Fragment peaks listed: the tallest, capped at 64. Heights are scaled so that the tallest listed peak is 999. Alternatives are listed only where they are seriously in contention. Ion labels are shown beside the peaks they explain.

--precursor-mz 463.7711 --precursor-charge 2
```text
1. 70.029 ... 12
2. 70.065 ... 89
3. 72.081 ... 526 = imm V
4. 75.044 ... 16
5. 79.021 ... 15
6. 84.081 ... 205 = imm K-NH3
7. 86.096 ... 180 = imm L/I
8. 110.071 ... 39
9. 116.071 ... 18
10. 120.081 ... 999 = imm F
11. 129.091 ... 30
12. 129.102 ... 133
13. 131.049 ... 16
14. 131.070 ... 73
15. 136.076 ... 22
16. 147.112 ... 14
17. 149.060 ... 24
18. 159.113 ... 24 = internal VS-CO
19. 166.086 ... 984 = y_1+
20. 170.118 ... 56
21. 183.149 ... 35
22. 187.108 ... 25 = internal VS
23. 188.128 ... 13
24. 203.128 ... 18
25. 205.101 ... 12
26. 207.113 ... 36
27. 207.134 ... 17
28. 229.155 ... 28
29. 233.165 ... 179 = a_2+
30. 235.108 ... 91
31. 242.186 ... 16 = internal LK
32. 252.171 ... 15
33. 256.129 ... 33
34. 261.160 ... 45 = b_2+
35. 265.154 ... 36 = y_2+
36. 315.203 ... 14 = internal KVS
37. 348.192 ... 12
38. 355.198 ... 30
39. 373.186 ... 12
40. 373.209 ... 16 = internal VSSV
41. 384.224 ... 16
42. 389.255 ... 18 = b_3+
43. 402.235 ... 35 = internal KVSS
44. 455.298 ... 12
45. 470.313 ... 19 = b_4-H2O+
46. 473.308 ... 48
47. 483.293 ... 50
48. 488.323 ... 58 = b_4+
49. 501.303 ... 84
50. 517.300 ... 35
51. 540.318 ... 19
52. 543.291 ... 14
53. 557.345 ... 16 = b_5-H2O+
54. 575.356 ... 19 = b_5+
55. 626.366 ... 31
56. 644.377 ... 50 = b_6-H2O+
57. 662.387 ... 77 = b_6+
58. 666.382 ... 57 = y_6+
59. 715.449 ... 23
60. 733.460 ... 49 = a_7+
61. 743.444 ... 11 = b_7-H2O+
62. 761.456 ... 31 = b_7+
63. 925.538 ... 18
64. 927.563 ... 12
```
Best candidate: FLKVSSVF (confidence 0.99)
Mods: none; Elemental formula: C46H71N9O11; Precursor error: +0.4 ppm; Cleavages seen: 6 of 7; Protein: Ran GTPase-activating protein 1 (RANGAP1, P46060); Order not shown by the fragments: F1-L2

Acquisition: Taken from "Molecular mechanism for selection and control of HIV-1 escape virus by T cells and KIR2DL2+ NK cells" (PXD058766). The study covers Homo sapiens and Human immunodeficiency virus 1. Experimental condition: strain: CD4.221-C*12:02; material: B lymphoblastoid cells; treatment: HIV-1 NL4-3 PolV472A infection; genotype: virus Pol V472A mutant; time: 3 days post infection; extract: HLA class I peptides (W6/32 immunoprecipitation); fraction: even fraction pool. No protease digestion was performed before the peptides were measured. The spectra were recorded on Q Exactive HF.